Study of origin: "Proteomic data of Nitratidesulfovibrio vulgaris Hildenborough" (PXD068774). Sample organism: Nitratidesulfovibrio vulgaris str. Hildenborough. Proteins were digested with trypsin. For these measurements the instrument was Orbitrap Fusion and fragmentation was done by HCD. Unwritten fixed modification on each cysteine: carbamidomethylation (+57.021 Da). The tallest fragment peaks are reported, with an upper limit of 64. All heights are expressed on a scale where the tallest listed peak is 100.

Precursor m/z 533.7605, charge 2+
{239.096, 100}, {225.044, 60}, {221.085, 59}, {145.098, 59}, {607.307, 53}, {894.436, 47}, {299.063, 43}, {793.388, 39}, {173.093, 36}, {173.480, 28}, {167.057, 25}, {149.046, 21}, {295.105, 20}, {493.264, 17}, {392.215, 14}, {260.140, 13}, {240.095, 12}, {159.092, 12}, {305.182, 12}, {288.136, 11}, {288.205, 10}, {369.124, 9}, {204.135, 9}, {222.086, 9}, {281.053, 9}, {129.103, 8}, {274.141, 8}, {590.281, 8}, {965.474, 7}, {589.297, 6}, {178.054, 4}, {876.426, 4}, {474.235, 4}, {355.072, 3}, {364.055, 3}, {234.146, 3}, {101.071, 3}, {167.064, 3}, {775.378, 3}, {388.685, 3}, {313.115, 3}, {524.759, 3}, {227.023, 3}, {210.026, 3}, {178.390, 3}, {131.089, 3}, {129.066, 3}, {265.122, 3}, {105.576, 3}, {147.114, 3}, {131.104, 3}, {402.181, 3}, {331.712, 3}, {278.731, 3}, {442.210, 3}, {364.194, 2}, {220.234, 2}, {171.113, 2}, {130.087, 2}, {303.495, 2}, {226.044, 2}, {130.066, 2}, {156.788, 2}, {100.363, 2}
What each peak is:
y(1)-18: 129.10
y(1)-17: 130.09
a(2): 145.10
y(1): 147.11
immonium W: 159.09
b(2): 173.09
y(2): 204.14
int. TW-28: 260.14
b(3): 274.14
int. TW: 288.14
y(3): 305.18
y(7)-17(2+): 388.69
y(4): 392.22
int. TWN: 402.18
b(4)-18: 442.21
y(9)-18(2+): 474.24
y(5): 493.26
precursor-18(2+): 524.76
y(6)-18: 589.30
y(6)-17: 590.28
y(6): 607.31
y(7)-18: 775.38
y(7): 793.39
y(8)-18: 876.43
y(8): 894.44
y(9): 965.47
Peptide call: TATWNTSTGK (high)
Modified residues: none | Molecular formula: C45H71N13O17 | Monoisotopic mass: 1065.5091 Da | Share of listed intensity explained: 45% | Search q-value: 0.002 | Source protein: Hemolysin-type calcium-binding repeat protein (DVU_1012, Q72DB7) | Protein positions: 2474-2483 | Protein's organism: Nitratidesulfovibrio vulgaris | Neutral mass: 1065.506 Da | Specificity: one end was not made by the enzyme | Residues the ladder does not order: none